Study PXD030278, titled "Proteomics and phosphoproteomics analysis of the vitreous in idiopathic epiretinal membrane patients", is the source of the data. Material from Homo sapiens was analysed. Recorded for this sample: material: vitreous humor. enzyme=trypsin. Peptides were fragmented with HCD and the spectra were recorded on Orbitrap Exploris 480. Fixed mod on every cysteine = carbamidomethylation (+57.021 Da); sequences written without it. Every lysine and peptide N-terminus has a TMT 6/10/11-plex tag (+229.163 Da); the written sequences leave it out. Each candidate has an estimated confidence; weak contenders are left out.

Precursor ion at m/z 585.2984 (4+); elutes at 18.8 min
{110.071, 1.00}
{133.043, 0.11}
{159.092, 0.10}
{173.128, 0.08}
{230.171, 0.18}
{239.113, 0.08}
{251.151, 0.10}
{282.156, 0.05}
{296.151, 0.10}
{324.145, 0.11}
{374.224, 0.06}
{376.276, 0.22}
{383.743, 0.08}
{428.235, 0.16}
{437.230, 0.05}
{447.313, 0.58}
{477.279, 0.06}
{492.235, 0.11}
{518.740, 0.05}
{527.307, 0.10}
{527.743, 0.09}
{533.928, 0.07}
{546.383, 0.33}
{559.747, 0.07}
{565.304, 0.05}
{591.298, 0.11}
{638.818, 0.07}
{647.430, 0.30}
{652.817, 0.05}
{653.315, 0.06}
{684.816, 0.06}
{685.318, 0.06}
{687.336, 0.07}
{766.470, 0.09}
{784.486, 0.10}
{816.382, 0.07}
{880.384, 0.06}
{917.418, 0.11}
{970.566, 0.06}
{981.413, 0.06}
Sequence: M[+15.9949]DVCETHLHWHTVAK (prob. 0.90)
Precursor mass error: -5.1 ppm
Intensity explained: 88%
Taxon: Homo sapiens
Measured neutral mass: 2337.164 Da
Annotation:
{110.071, 1.00} (H immonium)
{133.043, 0.11} (C(cam) immonium)
{159.092, 0.10} (W immonium)
{173.128, 0.08} (?)
{230.171, 0.18} (intact tag)
{239.113, 0.08} (int(TH))
{251.151, 0.10} (int(HL))
{282.156, 0.05} (?)
{296.151, 0.10} (int(HW-CO))
{324.145, 0.11} (int(HW))
{374.224, 0.06} (?)
{376.276, 0.22} (y1)
{383.743, 0.08} (y5-H2O 2+)
{428.235, 0.16} (b2-CH4SO)
{437.230, 0.05} (int(LHW))
{447.313, 0.58} (y2)
{477.279, 0.06} (y6-NH3 2+)
{492.235, 0.11} (b2)
{518.740, 0.05} (?)
{527.307, 0.10} (b3-CH4SO)
{527.743, 0.09} (?)
{533.928, 0.07} (?)
{546.383, 0.33} (y3)
{559.747, 0.07} (b7 2+)
{565.304, 0.05} (?)
{591.298, 0.11} (b3)
{638.818, 0.07} (?)
{647.430, 0.30} (y4)
{652.817, 0.05} (?)
{653.315, 0.06} (?)
{684.816, 0.06} (b9 2+)
{685.318, 0.06} (b9 2+ isotope)
{687.336, 0.07} (b4-CH4SO)
{766.470, 0.09} (y5-H2O)
{784.486, 0.10} (y5)
{816.382, 0.07} (b5-CH4SO)
{880.384, 0.06} (b5)
{917.418, 0.11} (b6-CH4SO)
{970.566, 0.06} (y6)
{981.413, 0.06} (b6)